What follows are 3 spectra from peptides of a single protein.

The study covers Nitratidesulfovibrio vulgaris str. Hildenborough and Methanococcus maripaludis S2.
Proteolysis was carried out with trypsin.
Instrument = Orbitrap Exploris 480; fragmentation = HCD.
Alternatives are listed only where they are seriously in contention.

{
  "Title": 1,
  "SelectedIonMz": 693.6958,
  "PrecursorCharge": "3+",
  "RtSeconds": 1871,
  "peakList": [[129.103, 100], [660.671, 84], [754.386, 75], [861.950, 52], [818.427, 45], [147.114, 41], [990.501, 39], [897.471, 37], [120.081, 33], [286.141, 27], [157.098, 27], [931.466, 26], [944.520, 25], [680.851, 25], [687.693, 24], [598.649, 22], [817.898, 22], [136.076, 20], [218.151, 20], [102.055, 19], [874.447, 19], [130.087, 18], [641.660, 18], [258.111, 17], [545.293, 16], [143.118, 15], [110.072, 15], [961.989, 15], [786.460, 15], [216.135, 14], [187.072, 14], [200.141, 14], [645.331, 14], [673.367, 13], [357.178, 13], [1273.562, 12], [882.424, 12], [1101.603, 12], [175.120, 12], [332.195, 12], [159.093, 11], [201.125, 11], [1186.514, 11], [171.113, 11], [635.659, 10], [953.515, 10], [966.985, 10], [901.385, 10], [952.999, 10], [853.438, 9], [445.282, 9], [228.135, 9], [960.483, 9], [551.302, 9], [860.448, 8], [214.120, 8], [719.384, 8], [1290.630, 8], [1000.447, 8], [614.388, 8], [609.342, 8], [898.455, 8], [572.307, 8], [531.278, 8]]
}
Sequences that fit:
#1 VGEASKFAAEMLRDEINAK	99%
Fragment ions: imm E = 102.055 | imm F = 120.081 | a2 = 129.103 | y1-NH3 = 130.087 | y1 = 147.114 | b2 = 157.098 | internal GE = 187.072 | y2-H2O = 200.141 | y2-NH3 = 201.125 | internal SK = 216.135 | y2 = 218.151 | internal IN = 228.135 | internal GEA = 258.111 | b3 = 286.141 | y3 = 332.195 | b4 = 357.178 | y4 = 445.282 | y9^2 = 545.293 | b6 = 572.307 | y16^3 = 598.649 | y17^3 = 641.660 | y11^2 = 645.331 | y18^3 = 660.671 | y12^2 = 680.851 | parent-H2O^3 = 687.693 | b7 = 719.384 | y13^2 = 754.386 | b15^2 = 817.898 | y14^2 = 818.427 | y15-NH3^2 = 853.438 | y15^2 = 861.950 | b16^2 = 874.447 | y16^2 = 897.471 | b17^2 = 931.466 | y17^2 = 961.989 | b18^2 = 966.985 | b10 = 990.501

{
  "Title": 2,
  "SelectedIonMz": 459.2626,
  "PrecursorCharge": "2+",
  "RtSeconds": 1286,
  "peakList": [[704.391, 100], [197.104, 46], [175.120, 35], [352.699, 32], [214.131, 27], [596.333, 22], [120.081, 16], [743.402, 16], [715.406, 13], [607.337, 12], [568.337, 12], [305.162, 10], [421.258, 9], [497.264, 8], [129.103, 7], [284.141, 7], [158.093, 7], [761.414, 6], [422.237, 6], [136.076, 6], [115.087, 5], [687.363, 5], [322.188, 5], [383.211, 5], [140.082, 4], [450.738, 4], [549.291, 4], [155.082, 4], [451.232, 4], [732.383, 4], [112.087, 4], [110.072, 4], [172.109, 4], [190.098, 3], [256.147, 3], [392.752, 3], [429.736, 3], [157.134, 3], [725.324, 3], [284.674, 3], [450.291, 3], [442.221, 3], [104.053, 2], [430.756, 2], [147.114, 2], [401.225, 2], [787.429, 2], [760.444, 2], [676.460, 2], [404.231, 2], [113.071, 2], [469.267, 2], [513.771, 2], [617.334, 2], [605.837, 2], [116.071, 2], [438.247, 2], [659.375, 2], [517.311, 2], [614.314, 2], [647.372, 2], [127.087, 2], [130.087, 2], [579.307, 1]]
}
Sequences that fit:
#1 GRPWVFR	99%
Fragment ions: imm R-NH3 = 112.087 | imm F = 120.081 | y1-NH3 = 158.093 | y1 = 175.120 | b2-NH3 = 197.104 | b2 = 214.131 | internal PW-CO = 256.147 | internal PW = 284.141 | y2-NH3 = 305.162 | y2 = 322.188 | y5^2 = 352.699 | internal PWV = 383.211 | y3-NH3 = 404.231 | y3 = 421.258 | y6-NH3^2 = 422.237 | a4 = 469.267 | b4 = 497.264 | a5 = 568.337 | b5-NH3 = 579.307 | b5 = 596.333 | y4 = 607.337 | y5-NH3 = 687.363 | y5 = 704.391 | a6 = 715.406 | b6 = 743.402

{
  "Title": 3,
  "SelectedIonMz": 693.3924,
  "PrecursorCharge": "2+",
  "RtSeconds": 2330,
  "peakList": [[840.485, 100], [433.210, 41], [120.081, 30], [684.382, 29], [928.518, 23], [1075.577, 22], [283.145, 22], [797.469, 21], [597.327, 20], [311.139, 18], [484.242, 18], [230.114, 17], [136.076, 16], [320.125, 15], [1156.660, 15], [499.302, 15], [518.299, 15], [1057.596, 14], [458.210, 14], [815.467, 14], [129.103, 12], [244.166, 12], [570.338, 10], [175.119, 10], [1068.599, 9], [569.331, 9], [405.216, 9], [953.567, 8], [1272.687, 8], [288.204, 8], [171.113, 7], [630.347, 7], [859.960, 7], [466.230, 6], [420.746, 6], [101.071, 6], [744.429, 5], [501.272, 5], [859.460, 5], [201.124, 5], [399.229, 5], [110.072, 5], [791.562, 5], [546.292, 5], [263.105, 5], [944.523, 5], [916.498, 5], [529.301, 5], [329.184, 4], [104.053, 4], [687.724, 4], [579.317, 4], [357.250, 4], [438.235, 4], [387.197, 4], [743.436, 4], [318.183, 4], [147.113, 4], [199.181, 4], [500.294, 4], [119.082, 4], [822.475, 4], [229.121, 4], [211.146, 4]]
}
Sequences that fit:
#1 IGFDIPLTGDIPK	99%
Fragment ions: imm F = 120.081 | y1-H2O = 129.103 | y1 = 147.113 | b2 = 171.113 | y2 = 244.166 | b3 = 318.183 | internal GFD = 320.125 | y3 = 357.250 | a4 = 405.216 | y8^2 = 420.746 | b4 = 433.210 | internal PLTGD = 484.242 | a5 = 518.299 | y5 = 529.301 | b5 = 546.292 | internal PLTGDI = 597.327 | y6 = 630.347 | parent-H2O^2 = 684.382 | y7 = 743.436 | y8-H2O = 822.475 | y8 = 840.485 | y9 = 953.567 | y10 = 1068.599 | y12 = 1272.687
Likely also present: TQVELAEVLDIR (2+), giving y1 = 175.119 | b2 = 230.114 | y2 = 288.204 | b3 = 329.184 | y6 = 744.429 | y7 = 815.467 | y9 = 1057.596 | y10 = 1156.660

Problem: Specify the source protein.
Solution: High-affinity branched-chain amino acid ABC transporter, perisplasmic amino acid binding protein (DVU_2744, Q727W0, Nitratidesulfovibrio vulgaris).

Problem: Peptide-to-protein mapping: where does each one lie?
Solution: IGFDIPLTGDIPK (26-38), VGEASKFAAEMLRDEINAK (39-57), GRPWVFR (135-141).

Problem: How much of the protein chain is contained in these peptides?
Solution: 39 of 385 residues; coverage 10%.